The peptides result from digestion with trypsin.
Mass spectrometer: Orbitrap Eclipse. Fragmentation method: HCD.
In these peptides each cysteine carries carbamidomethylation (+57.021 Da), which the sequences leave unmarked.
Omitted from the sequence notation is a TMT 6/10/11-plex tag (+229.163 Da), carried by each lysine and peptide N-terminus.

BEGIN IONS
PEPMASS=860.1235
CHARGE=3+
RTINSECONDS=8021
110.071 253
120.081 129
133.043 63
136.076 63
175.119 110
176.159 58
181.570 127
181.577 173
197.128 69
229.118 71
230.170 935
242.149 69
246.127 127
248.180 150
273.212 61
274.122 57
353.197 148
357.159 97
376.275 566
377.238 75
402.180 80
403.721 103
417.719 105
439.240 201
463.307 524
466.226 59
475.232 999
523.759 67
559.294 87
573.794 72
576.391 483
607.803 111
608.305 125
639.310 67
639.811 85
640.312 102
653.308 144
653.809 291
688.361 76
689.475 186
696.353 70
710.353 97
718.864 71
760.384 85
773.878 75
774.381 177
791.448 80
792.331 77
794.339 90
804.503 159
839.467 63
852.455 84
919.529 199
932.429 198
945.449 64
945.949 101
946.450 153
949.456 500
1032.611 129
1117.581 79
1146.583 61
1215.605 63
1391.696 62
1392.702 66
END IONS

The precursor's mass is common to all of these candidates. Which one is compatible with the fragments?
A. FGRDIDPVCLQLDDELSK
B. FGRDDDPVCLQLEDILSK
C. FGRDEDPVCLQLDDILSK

C.

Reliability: 99%
Fragment assignments:
| m/z | ion |
|---|---|
| 120.081 | imm. F |
| 133.043 | imm. C(cam) |
| 197.128 | int PV |
| 229.118 | int LD |
| 230.170 | intact tag |
| 242.149 | int LQ |
| 246.127 | int CL-CO |
| 274.122 | int CL |
| 353.197 | b4++ |
| 357.159 | int PVC |
| 376.275 | y1 |
| 377.238 | b1 |
| 402.180 | int CLQ |
| 417.719 | b5++ |
| 463.307 | y2 |
| 466.226 | b6-H2O++ |
| 475.232 | b6++ |
| 523.759 | b7++ |
| 576.391 | y3 |
| 653.308 | b9++ |
| 688.361 | b4-NH3 |
| 689.475 | y4 |
| 773.878 | b11++ |
| 804.503 | y5 |
| 919.529 | y6 |
| 932.429 | b6-NH3 |
| 945.449 | b14++ |
| 945.949 | b14++ 13C |
| 946.450 | b14++ 13C2 |
| 949.456 | b6 |
| 1032.611 | y7 |